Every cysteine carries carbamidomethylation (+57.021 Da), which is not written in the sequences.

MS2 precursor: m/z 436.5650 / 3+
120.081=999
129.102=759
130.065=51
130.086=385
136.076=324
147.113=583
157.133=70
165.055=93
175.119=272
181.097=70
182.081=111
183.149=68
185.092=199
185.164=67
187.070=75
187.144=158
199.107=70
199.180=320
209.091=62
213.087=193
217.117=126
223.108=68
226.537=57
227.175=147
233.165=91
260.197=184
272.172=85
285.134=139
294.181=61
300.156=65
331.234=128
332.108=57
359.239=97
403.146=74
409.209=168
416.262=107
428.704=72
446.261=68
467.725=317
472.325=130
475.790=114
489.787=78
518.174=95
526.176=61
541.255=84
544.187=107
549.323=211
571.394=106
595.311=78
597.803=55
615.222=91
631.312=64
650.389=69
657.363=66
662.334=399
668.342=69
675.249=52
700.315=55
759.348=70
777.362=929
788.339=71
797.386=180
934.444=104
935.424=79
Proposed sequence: ILFHECTFLK (prob. 99%)
Modified residues: only the fixed ones; Calculated monoisotopic mass: 1306.6744 Da; Error: -0.9 ppm; Explained intensity: 40%; Backbone bonds with an ion: 7 of 9; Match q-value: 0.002; Measured neutral mass: 1306.673 Da; Peptide ends: one end was not made by the enzyme; Stretches of unproven order: C6-F8
Fragment ions: 120.081 [imm. F] | 129.102 [y1-H2O+] | 147.113 [y1+] | 130.086 [y1-NH3+] | 199.180 [a2+] | 467.725 [y7++] | 260.197 [y2+] | 797.386 [y6+] | 227.175 [b2+] | 934.444 [y7+] | 541.255 [y8++] | 668.342 [y5+] | 597.803 [y9++]

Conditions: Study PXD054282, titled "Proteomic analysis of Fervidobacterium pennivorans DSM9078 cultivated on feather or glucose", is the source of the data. The sample was taken from Fervidobacterium pennivorans DSM 9078. Sample details: strain: DSM 9078; genome: CP003260. The enzyme used for digestion was trypsin. The instrument in this experiment was Orbitrap Exploris 480.